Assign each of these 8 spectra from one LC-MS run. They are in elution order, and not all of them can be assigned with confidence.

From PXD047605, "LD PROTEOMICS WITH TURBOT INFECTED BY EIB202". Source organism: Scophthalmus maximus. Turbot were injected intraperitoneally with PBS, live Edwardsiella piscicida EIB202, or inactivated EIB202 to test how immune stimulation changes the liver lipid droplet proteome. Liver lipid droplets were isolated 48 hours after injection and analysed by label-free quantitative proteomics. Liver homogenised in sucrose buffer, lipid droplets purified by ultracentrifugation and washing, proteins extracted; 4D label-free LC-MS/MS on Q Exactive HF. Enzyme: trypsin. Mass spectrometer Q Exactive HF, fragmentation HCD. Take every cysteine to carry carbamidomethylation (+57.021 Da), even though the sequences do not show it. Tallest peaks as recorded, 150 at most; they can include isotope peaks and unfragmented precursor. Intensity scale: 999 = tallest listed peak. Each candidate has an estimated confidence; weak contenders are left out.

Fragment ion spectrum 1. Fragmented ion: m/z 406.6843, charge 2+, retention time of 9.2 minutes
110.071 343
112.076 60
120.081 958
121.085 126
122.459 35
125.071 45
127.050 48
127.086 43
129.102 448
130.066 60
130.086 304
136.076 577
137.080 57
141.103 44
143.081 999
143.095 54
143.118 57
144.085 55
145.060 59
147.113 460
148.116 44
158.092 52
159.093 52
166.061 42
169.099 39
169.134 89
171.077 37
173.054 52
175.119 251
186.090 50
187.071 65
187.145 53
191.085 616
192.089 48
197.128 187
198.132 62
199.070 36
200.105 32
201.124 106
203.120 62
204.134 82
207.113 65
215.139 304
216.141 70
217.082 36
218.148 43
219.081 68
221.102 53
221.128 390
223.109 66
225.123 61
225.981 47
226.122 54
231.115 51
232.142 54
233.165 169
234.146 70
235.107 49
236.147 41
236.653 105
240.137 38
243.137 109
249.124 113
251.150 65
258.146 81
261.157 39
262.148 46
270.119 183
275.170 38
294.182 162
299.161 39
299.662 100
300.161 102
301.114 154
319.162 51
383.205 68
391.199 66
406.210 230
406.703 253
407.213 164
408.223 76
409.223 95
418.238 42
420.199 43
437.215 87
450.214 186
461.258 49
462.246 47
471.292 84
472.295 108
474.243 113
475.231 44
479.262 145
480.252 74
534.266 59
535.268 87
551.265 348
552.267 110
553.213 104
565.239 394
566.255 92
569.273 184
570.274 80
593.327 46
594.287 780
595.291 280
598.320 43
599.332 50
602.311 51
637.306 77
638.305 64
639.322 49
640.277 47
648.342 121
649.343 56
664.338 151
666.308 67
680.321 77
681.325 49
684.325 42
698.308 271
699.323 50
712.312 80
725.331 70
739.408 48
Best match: SMDANFK
Conf.: 0.70
Fragment annotation: 120.081 -> immonium F, 594.287 -> y5, 191.085 -> a2, 147.113 -> y1, 129.102 -> y1-18, 130.086 -> y1-17, 595.291 -> y5 M+1, 294.182 -> y2, 301.114 -> int(DAN), 479.262 -> y4, 121.085 -> immonium F M+1, 725.331 -> y6, 219.081 -> b2, 391.199 -> y3-17, 192.089 -> a2 M+1, 148.116 -> y1 M+1, 240.137 -> y4(2+)

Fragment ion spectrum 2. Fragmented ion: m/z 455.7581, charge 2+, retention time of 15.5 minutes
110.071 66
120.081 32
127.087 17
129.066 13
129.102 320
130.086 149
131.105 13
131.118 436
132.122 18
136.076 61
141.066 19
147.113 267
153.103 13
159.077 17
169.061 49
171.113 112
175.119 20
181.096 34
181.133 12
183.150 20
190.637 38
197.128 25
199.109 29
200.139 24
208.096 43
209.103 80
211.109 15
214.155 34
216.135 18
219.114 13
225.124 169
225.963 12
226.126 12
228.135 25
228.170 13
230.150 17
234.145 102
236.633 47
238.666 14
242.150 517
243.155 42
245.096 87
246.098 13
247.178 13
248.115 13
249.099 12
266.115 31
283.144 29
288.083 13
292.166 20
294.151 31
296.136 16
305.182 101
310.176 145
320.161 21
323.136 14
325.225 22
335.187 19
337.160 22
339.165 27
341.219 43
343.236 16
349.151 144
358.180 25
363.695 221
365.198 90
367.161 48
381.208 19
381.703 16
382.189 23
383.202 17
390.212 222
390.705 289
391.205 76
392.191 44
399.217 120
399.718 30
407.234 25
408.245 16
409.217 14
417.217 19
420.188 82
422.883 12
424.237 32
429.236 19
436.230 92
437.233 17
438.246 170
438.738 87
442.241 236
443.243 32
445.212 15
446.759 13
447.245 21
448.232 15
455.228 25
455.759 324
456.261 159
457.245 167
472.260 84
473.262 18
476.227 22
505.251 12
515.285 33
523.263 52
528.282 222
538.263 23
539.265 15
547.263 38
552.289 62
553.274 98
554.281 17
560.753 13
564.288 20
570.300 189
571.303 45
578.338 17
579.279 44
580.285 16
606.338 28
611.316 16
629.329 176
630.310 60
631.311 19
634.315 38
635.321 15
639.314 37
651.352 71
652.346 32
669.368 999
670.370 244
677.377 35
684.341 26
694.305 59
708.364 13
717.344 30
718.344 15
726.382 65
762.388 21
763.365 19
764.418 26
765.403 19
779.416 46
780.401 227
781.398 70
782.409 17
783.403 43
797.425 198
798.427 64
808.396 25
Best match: no confident match
A peptide near this m/z would explain some peaks: KVPM(ox)LSDGDLM(ox)K (3+), giving 147.113 -> y1, 228.170 -> b2, 294.151 -> y2, 325.225 -> b3, 407.234 -> y3, 472.260 -> b4, 579.279 -> y5, 694.305 -> y6

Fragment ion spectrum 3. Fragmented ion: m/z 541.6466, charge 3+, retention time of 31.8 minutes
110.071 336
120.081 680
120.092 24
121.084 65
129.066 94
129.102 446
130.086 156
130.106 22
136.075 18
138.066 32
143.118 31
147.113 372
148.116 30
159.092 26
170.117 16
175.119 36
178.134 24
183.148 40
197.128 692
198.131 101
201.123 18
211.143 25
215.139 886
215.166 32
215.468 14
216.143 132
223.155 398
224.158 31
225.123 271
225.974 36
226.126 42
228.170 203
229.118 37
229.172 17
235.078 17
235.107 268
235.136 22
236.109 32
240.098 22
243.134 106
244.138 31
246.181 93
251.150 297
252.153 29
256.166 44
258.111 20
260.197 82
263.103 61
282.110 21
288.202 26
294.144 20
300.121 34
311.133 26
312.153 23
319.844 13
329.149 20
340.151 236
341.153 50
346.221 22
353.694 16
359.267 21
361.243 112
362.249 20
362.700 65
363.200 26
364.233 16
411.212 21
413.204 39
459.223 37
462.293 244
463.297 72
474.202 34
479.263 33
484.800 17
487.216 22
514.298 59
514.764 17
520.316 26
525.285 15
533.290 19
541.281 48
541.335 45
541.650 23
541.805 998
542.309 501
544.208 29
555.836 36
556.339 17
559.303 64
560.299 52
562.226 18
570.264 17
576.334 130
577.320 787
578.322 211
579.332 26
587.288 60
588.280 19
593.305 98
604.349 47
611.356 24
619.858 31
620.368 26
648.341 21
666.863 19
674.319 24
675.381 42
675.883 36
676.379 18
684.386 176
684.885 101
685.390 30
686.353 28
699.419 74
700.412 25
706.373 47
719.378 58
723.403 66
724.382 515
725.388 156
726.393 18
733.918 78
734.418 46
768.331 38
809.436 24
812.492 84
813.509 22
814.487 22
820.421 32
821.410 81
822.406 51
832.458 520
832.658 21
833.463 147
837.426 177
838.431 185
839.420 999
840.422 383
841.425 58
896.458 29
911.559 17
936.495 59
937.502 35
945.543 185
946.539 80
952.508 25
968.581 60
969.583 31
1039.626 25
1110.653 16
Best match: not identified
A peptide near this m/z would explain some peaks: HILDNMLVK (2+), giving 147.113 -> y1, 246.181 -> y2, 251.150 -> b2, 359.267 -> y3, 364.233 -> b3, 479.263 -> b4, 593.305 -> b5, 604.349 -> y5, 719.378 -> y6, 832.458 -> y7, 837.426 -> b7, 936.495 -> b8, 945.543 -> y8

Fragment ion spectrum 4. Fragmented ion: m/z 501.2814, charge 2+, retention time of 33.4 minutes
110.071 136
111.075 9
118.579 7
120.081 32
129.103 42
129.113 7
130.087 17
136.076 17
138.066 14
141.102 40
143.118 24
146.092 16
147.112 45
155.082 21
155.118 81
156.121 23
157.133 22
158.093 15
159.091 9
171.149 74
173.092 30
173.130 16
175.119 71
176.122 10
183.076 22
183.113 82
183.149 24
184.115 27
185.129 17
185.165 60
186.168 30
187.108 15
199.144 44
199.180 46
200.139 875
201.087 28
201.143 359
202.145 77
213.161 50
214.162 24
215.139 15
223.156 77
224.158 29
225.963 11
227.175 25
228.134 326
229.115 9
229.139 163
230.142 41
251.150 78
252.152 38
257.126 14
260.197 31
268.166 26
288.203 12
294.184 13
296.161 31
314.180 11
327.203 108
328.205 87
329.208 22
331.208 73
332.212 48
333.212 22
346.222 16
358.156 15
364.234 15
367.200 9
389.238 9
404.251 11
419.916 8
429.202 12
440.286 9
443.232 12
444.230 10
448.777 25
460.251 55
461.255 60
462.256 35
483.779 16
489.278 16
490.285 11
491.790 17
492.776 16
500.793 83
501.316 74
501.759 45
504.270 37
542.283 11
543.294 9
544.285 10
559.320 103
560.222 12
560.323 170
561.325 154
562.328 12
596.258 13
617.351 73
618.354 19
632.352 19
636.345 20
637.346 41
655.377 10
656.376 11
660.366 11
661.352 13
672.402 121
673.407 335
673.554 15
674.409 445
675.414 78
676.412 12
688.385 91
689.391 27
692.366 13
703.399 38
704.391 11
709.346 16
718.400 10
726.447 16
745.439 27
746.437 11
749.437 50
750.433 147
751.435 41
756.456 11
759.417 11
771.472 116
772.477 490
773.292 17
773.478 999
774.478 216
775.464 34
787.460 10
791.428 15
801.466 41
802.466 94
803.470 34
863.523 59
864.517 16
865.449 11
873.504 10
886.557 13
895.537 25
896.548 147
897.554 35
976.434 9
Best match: EALALDEIK
Conf.: 0.85
Bonds covered: 7 of 8
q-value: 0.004
Fragment annotation: 688.385 -> y6, 617.351 -> y5, 147.112 -> y1, 129.103 -> y1-18, 801.466 -> y7, 504.270 -> y4, 296.161 -> b3-18, 260.197 -> y2, 173.092 -> a2, 201.087 -> b2, 689.391 -> y6 M+1, 183.076 -> b2-18, 618.354 -> y5 M+1, 130.087 -> y1-17, 367.200 -> b4-18, 389.238 -> y3
Likely interfering peptide: NIVLVEGVR (2+), giving 175.119 -> y1, 228.134 -> b2, 327.203 -> b3, 331.208 -> y3, 440.286 -> b4, 460.251 -> y4, 559.320 -> y5, 672.402 -> y6, 771.472 -> y7

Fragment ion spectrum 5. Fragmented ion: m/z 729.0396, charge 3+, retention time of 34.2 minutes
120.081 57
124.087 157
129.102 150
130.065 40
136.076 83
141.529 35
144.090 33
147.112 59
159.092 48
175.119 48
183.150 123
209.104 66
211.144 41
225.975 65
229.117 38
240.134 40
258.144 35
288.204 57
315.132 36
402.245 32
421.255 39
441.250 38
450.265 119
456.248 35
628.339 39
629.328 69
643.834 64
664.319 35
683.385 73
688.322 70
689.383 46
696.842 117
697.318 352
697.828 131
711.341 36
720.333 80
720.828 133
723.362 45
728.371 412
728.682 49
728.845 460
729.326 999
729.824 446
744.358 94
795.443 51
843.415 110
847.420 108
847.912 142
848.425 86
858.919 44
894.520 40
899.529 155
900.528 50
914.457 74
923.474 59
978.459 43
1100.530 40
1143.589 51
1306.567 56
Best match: KNEVSADVAQDEPITDLNVK
Conf.: 0.90
Bonds covered: 8 of 19
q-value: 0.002
Fragment annotation: 899.529 -> y8, 129.102 -> y1-18, 847.912 -> b16-18(2+), 450.265 -> y8(2+), 843.415 -> b8, 744.358 -> b7, 914.457 -> b9, 629.328 -> b6, 147.112 -> y1, 1143.589 -> y10, 900.528 -> y8 M+1, 689.383 -> y6, 723.362 -> p-17(3+), 240.134 -> int(VSA-18), 441.250 -> y8-18(2+), 315.132 -> int(AQD), 258.144 -> int(VSA)

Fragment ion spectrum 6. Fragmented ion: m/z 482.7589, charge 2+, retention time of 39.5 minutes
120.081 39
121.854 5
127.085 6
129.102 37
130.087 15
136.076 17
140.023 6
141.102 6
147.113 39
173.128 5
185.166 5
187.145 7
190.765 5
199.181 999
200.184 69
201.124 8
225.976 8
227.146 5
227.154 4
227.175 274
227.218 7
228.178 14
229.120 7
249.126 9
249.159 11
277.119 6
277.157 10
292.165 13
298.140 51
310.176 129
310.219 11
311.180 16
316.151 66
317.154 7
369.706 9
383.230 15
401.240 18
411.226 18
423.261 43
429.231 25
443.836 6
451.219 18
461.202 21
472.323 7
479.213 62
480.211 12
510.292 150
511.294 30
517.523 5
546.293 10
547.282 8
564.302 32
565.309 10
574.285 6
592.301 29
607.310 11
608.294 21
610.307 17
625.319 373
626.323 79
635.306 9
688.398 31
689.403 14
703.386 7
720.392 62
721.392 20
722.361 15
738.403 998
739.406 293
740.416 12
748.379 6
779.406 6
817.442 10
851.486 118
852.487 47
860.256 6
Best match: no confident match

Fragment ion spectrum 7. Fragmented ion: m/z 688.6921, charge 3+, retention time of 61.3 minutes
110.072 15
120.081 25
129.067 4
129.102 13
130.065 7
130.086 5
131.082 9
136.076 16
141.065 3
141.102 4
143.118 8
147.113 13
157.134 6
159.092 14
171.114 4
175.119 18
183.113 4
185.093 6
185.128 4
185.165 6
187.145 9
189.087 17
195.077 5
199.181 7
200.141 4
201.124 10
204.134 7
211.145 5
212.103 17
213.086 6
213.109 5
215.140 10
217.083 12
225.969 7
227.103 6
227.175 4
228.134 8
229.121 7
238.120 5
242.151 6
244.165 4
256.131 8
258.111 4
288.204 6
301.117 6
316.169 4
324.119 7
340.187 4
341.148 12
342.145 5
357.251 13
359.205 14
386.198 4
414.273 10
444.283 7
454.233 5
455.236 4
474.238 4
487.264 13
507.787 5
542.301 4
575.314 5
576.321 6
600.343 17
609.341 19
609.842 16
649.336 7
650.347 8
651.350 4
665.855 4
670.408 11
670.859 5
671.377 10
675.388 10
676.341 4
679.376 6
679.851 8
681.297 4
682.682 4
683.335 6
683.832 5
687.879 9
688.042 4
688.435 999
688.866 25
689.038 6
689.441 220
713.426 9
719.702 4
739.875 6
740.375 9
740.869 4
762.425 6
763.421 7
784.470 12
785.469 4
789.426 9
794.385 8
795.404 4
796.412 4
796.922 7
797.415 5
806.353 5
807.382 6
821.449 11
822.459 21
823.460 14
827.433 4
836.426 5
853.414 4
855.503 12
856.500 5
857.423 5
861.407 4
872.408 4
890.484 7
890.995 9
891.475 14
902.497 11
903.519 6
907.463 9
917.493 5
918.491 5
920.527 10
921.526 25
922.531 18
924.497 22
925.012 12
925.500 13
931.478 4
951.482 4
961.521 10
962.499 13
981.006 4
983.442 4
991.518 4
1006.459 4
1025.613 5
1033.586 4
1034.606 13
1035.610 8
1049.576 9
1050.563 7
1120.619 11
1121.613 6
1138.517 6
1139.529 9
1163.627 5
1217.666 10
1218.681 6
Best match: SEGSNLQHWGLAALLQPSR
Conf.: 0.99
Bonds covered: 9 of 18
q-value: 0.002
Fragment annotation: 924.497 -> y17(2+), 175.119 -> y1, 600.343 -> y5, 189.087 -> a2, 110.072 -> immonium H, 359.205 -> y3, 159.092 -> immonium W, 487.264 -> y4, 217.083 -> b2, 784.470 -> y7, 855.503 -> y8, 713.426 -> y6, 242.151 -> int(GLA), 1025.613 -> y10, 856.500 -> y8 M+1, 682.682 -> p-18(3+), 785.469 -> y7 M+1
Likely interfering peptide: NPEIVFVADLTR (2+), giving 212.103 -> b2, 341.148 -> b3, 454.233 -> b4, 575.314 -> y5, 821.449 -> y7, 920.527 -> y8

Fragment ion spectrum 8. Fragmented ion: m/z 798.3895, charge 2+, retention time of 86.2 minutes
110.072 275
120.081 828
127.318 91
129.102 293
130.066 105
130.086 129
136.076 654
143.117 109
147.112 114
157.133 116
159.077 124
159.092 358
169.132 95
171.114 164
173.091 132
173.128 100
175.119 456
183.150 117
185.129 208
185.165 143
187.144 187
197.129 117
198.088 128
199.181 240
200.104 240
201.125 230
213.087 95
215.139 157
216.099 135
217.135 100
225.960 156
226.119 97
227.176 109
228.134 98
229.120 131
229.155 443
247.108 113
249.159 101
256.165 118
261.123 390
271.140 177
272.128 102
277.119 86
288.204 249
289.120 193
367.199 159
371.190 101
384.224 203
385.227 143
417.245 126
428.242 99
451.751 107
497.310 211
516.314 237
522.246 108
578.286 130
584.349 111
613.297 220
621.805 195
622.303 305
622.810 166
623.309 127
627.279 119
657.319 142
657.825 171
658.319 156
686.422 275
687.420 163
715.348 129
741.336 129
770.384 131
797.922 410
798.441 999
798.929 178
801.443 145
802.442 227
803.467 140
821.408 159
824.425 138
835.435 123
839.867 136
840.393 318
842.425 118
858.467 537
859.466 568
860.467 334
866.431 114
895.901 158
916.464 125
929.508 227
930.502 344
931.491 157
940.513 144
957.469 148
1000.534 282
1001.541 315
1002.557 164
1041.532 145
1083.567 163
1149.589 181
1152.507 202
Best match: no peptide assigned
A peptide near this m/z would explain some peaks: QAAIISAEGDSQAALLIANSLM(ox)AAGDGLVELR (4+), giving 175.119 -> y1, 200.104 -> b2, 271.140 -> b3, 288.204 -> y2, 384.224 -> b4, 417.245 -> y3, 497.310 -> b5, 516.314 -> y4, 686.422 -> y6, 801.443 -> y7, 858.467 -> y8, 929.508 -> y9